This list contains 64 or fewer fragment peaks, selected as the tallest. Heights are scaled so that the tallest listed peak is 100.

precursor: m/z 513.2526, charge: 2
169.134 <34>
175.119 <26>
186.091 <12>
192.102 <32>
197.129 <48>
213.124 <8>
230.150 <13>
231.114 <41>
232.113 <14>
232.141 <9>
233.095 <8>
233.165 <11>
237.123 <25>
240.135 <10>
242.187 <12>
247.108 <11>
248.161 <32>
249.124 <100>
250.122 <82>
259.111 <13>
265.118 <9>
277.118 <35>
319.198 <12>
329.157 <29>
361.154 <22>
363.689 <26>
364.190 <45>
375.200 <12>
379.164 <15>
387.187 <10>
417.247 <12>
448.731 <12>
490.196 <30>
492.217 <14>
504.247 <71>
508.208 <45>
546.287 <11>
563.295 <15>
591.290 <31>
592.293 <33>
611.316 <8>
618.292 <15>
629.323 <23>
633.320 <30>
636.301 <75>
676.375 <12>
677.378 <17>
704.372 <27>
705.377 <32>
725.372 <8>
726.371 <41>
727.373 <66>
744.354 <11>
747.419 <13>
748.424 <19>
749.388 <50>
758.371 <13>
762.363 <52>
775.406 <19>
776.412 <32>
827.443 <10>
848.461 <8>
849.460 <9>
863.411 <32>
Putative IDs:
- EFIKEECK (confidence 99%)
Chemical formula: C45H72N10O15S
Monoisotopic mass: 1024.4899 Da
Intensity explained: 39%
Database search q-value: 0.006
Source protein: Small ribosomal subunit protein uS3 (rpsC, Q5LW56)
Protein's organism: Ruegeria pomeroyi
Observed mass: 1024.491 Da
Peak labels:
  232.113 y2-H2O
  233.095 y2-NH3
  249.124 a2
  250.122 y2
  259.111 b2-H2O
  277.118 b2
  361.154 y3-H2O
  375.200 y6^2
  379.164 y3
  387.187 internal KEE
  448.731 y7^2
  490.196 y4-H2O
  504.247 precursor-H2O^2
  508.208 y4
  618.292 y5-H2O
  629.323 b5-H2O
  636.301 y5
  749.388 y6
  758.371 b6-H2O

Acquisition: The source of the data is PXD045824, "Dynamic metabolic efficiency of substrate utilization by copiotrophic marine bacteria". Species in the dataset: Alteromonas macleodii and Ruegeria pomeroyi DSS-3. Sample conditions: strain: DSS-3; material: cells; medium: acetate. Proteins were digested with trypsin. The experiment used Orbitrap Fusion as its mass spectrometer.